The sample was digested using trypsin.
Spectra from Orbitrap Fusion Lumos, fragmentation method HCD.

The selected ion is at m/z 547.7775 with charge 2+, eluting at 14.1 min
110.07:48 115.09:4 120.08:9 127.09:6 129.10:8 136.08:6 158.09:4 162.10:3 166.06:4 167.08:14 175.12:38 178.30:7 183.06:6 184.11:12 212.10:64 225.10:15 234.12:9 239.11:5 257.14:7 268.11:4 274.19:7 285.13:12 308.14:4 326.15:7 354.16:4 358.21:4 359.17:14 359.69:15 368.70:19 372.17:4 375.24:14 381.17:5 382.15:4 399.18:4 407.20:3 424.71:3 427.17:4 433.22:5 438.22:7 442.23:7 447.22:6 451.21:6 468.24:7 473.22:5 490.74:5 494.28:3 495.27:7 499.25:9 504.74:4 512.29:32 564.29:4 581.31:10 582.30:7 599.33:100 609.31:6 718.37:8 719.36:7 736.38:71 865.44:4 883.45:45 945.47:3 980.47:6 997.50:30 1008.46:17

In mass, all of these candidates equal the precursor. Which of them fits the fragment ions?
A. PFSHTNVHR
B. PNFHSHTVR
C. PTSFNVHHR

B

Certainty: 0.99
Peaks accounted for:
175.12: y1
274.19: y2
375.24: y3
512.29: y4
599.33: y5
736.38: y6
368.70: y6^2
883.45: y7
442.23: y7^2
997.50: y8
499.25: y8^2
212.10: b2
359.17: b3
158.09: y1-NH3
358.21: y3-NH3
494.28: y4-H2O
495.27: y4-NH3
581.31: y5-H2O
582.30: y5-NH3
718.37: y6-H2O
719.36: y6-NH3
359.69: y6-H2O^2
865.44: y7-H2O
433.22: y7-H2O^2
980.47: y8-NH3
490.74: y8-NH3^2
184.11: a2
225.10: HS internal
239.11: HT internal
257.14: FH-CO internal
285.13: FH internal
308.14: SHT-H2O internal
326.15: SHT internal
354.16: FHS-H2O internal
372.17: FHS internal
399.18: NFH internal
110.07: Imm-H
120.08: Imm-F